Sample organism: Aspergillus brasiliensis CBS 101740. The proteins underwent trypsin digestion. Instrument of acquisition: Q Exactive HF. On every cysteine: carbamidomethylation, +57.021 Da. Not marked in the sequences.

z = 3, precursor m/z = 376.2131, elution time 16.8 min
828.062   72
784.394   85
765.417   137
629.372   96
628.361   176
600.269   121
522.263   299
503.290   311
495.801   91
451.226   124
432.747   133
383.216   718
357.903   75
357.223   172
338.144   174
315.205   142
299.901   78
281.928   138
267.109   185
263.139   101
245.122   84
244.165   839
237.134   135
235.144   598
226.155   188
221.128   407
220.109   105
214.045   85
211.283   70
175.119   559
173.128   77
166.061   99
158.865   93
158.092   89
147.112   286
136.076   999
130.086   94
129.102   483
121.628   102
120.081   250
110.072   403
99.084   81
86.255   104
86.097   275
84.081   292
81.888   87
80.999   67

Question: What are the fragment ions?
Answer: 147.112 (y1 +K); 244.165 (y2 +P); 315.205 (y3 +A); 628.361 (y6 +EAI); 765.417 (y7 +H); 383.216 (y7^2); 432.747 (y8^2 +V); 263.139 (b2 +VY); 129.102 (y1-H2O); 130.086 (y1-NH3); 226.155 (y2-H2O); 235.144 (a2); 237.134 (int. VH); 267.109 (int. HE); 338.144 (int. HEA); 451.226 (int. HEAI); 84.081 (immonium K-NH3); 86.097 (immonium L/I); 110.072 (immonium H); 136.076 (immonium Y)

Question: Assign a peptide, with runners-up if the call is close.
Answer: {"VYVHEAIAPK": "99%"}